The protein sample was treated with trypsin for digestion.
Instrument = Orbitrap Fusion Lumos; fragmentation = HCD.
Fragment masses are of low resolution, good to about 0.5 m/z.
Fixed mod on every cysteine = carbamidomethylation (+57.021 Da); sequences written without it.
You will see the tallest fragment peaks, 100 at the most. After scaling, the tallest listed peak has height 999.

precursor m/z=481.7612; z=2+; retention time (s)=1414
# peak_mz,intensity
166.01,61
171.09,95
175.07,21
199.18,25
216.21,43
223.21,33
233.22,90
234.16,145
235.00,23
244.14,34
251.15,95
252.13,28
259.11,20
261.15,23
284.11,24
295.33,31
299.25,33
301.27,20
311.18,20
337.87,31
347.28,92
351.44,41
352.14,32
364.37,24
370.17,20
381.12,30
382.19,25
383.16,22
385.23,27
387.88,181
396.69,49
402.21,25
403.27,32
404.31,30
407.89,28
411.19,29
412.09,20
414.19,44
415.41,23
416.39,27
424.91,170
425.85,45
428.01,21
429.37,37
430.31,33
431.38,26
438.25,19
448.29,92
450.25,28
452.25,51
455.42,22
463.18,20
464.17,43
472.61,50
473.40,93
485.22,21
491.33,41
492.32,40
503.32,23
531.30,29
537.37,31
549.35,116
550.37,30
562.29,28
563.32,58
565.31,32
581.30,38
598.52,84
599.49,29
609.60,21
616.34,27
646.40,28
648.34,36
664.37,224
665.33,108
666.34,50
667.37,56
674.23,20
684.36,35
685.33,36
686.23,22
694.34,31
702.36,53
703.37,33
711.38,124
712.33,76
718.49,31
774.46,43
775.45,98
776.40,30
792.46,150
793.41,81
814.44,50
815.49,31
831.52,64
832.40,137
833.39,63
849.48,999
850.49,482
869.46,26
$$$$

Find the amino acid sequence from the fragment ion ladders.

The neutral mass calculated from the precursor m/z 481.7612 and charge 2+ is 961.508 Da.

Here is the y series, read from the C-terminus and starting from water plus a proton (19.018):
y2 234.16: +215.14 = tentatively K/Q + S, or N + T, order unknown
y3 347.28: +113.12 = L/I
y4 448.29: +101.01 = T
y5 549.35: +101.06 = T
y6 664.37: +115.02 = D
y7 792.46: +128.09 = K/Q
y8 849.48: +57.02 = G
Taking the last y ion from MH+ leaves 113.04 = L/I

Reading the b ions from the N-terminus, with a proton (1.007) as the start:
b2 171.09: +170.08 = tentatively A + V, or G + L/I, order unknown
b3 299.25: +128.16 = K/Q
b4 414.19: +114.94 = D
b6 616.34: +202.15 = tentatively A + M, or D + S, or T + T, order unknown
Going from the last b ion to the whole peptide (MH+ minus water): 328.16 = unidentified residues

That gives LG(K/Q)DTTL{215.14}; these steps do not settle the rest. L = Leu or Ile.

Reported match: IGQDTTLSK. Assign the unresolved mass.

The gap of 215.14 is SK, calculated 215.127.
The peptide's calculated mass is 961.508 Da.

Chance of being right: 99%
Assignments: 171.09 (b2), 234.16 (y2), 299.25 (b3), 347.28 (y3), 387.88 (y7-H2O^2+), 414.19 (b4), 448.29 (y4), 531.30 (y5-H2O), 549.35 (y5), 550.37 (y5 isotope), 616.34 (b6), 646.40 (y6-H2O), 664.37 (y6), 665.33 (y6 isotope), 711.38 (b7-H2O), 774.46 (y7-H2O), 775.45 (y7-NH3), 776.40 (y7-NH3 isotope), 792.46 (y7), 793.41 (y7 isotope), 832.40 (y8-NH3), 833.39 (y8-NH3 isotope), 849.48 (y8), 850.49 (y8 isotope)